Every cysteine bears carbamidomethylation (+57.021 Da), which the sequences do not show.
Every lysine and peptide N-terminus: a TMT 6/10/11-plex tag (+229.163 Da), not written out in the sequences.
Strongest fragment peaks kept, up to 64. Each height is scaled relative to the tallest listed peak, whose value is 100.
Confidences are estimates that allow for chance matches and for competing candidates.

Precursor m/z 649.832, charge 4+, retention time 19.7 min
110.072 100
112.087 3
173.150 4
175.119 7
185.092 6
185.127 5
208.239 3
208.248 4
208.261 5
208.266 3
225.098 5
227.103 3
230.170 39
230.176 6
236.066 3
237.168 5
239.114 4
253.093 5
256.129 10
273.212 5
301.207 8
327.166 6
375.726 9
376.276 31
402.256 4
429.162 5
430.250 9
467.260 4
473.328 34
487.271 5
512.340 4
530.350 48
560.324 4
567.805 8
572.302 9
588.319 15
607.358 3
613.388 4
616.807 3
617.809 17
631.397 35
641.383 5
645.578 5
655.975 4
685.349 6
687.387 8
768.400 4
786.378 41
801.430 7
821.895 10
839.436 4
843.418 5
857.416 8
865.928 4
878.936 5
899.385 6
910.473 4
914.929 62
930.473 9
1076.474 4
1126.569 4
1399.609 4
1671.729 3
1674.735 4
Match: AEGTVNEGRPESDAADHTGPK - 99%
Chemical formula: C102[13C]8H176N30[15N]2O40; Monoisotopic mass: 2595.2931 Da; Matched intensity: 80%; From protein: Mitochondrial assembly of ribosomal large subunit protein 1 (MALSU1, Q96EH3); Protein positions: 71-91; Organism: Homo sapiens; Measured neutral mass: 2595.299 Da; Residues whose order the peaks leave open: G8-R9, P10-E11, S12-D13
Ions assigned:
110.072 100 immonium H
112.087 3 immonium R-NH3
173.150 4 n/a
175.119 7 n/a
185.092 6 n/a
185.127 5 n/a
208.239 3 n/a
208.248 4 n/a
208.261 5 n/a
208.266 3 n/a
225.098 5 internal-DH-CO
227.103 3 internal-PE
230.170 39 intact tag
230.176 6 n/a
236.066 3 n/a
237.168 5 y2++
239.114 4 internal-HT
253.093 5 internal-DH
256.129 10 internal-TGP
273.212 5 a1
301.207 8 b1
327.166 6 n/a
375.726 9 y5-H2O++
376.276 31 y1
402.256 4 a2
429.162 5 internal-PESD
430.250 9 b2
467.260 4 n/a
473.328 34 y2
487.271 5 b3
512.340 4 y3-H2O
530.350 48 y3
560.324 4 a4
567.805 8 n/a
572.302 9 b9++
588.319 15 b4
607.358 3 n/a
613.388 4 y4-H2O
616.807 3 n/a
617.809 17 n/a
631.397 35 y4
641.383 5 n/a
645.578 5 parent-NH3++++
655.975 4 b17+++
685.349 6 b11++
687.387 8 b5
768.400 4 n/a
786.378 41 b13++
801.430 7 b6
821.895 10 b14++
839.436 4 n/a
843.418 5 n/a
857.416 8 b15++
865.928 4 n/a
878.936 5 n/a
899.385 6 n/a
910.473 4 n/a
914.929 62 b16++
930.473 9 b7
1076.474 4 n/a
1126.569 4 b9-NH3
1399.609 4 n/a
1671.729 3 n/a
1674.735 4 n/a

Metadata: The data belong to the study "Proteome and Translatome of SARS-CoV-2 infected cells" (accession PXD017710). The sample comes from Homo sapiens. Sample conditions: run type: fraction series; material: cells; fraction: 1. Peptides were produced with trypsin as the protease. Fragment spectra were generated by HCD and measured on Q Exactive HF.